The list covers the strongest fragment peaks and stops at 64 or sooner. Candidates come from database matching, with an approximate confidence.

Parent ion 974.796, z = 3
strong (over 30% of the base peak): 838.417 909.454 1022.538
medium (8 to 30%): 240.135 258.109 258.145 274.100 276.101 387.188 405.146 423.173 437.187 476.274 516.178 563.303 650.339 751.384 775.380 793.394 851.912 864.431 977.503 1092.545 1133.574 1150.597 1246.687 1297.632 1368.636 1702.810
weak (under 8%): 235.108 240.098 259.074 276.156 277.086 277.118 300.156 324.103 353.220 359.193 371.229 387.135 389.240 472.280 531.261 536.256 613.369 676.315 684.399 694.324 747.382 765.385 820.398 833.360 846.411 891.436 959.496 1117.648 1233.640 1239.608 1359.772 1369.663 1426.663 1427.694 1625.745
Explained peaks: 276.156 -> y2, 389.240 -> y3, 476.274 -> y4, 563.303 -> y5, 650.339 -> y6, 751.384 -> y7, 838.417 -> y8, 909.454 -> y9, 1022.538 -> y10, 1150.597 -> y11, 1297.632 -> y12, 1426.663 -> y13, 258.145 -> b2, 371.229 -> b3, 531.261 -> b4, 694.324 -> b5, 793.394 -> b6, 864.431 -> b7, 1092.545 -> b9, 1239.608 -> b10, 1625.745 -> b13, 891.436 -> y9-H2O, 1133.574 -> y11-NH3, 1233.640 -> y12-CH4SO, 240.135 -> b2-H2O, 353.220 -> b3-H2O, 676.315 -> b5-H2O, 775.380 -> b6-H2O, 846.411 -> b7-H2O, 959.496 -> b8-H2O, 240.098 -> int EQ-H2O, 258.109 -> int EQ, 259.074 -> int EM[Oxidation]-H2O, 276.101 -> int M[Oxidation]Q, 277.086 -> int EM[Oxidation], 277.118 -> int FE, 300.156 -> int ALD, 324.103 -> int C[Carbamidomethyl]Y, 387.135 -> int QEM[Oxidation]-H2O, 405.146 -> int QEM[Oxidation], 423.173 -> int C[Carbamidomethyl]YV, 437.187 -> int LC[Carbamidomethyl]Y, 536.256 -> int LC[Carbamidomethyl]YV
Rank 1: EKLC[Carbamidomethyl]YVALDFEQEM[Oxidation]QIASTSSSLEK
Conf.: 99%
Chemical formula: C125H200N30O46S2
Share of listed intensity explained: 80%
Backbone bonds with an ion: 20 of 24
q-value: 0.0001
Protein match: Actin (DPMN_090958, A0A9D4QYS5)
Residues: 215-239
Protein's organism: Dreissena polymorpha
Residues whose order the peaks leave open: E1-K2, L8-D9, E11-Q12, E24-K25

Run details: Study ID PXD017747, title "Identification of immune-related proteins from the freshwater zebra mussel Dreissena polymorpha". Sample species: Dreissena polymorpha. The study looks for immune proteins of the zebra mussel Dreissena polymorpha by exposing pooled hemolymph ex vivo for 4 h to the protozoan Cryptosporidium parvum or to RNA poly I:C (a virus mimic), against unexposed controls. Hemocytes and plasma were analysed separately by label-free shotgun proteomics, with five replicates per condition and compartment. Cleaved with trypsin. The experiment used Q Exactive HF as its mass spectrometer.